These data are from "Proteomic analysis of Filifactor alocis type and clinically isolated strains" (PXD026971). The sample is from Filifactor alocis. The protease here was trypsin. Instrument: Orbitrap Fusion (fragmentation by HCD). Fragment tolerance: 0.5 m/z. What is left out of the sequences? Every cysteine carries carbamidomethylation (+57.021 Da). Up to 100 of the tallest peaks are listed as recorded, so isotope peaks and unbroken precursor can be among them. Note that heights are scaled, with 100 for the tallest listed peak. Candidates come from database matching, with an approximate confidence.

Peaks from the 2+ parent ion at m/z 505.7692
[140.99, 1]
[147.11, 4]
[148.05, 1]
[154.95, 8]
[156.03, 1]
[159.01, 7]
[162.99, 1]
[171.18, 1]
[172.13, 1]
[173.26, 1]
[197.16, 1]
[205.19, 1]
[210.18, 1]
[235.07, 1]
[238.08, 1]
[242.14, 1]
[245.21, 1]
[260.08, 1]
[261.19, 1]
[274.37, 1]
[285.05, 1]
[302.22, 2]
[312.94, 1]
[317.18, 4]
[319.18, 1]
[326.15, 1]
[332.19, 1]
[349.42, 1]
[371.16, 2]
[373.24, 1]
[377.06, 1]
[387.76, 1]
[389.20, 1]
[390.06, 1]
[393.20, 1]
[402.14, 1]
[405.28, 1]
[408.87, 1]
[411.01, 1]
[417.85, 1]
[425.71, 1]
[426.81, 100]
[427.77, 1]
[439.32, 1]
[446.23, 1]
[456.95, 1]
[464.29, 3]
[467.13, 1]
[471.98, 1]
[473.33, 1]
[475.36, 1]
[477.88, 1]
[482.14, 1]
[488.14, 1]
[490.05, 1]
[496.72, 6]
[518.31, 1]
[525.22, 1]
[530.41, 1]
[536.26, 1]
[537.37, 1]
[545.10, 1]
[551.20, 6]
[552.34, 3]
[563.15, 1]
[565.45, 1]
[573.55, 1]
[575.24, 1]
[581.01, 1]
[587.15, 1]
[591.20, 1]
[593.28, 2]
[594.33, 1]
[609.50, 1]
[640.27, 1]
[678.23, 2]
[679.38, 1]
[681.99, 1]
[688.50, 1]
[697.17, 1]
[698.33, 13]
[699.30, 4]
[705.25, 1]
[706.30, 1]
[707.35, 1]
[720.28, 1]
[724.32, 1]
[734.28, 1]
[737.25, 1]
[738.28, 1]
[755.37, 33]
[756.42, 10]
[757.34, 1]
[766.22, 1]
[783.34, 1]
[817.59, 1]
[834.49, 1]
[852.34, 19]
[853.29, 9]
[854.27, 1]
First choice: GTPGFSFGLK
Match confidence: high
Chemical formula: C48H71N11O13 | Theoretical neutral mass: 1009.5233 Da | Precursor error: +0.6 ppm | Matched intensity: 78% | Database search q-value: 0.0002 | Protein's organism: Filifactor alocis
Ion assignments:
- y1, 147.11
- b2, 159.01
- y3, 317.18
- y8++, 426.81
- y4, 464.29
- p-H2O++, 496.72
- y5, 551.20
- y5 isotope, 552.34
- y6, 698.33
- y6 isotope, 699.30
- y7, 755.37
- y7 isotope, 756.42
- y8, 852.34
- y8 isotope, 853.29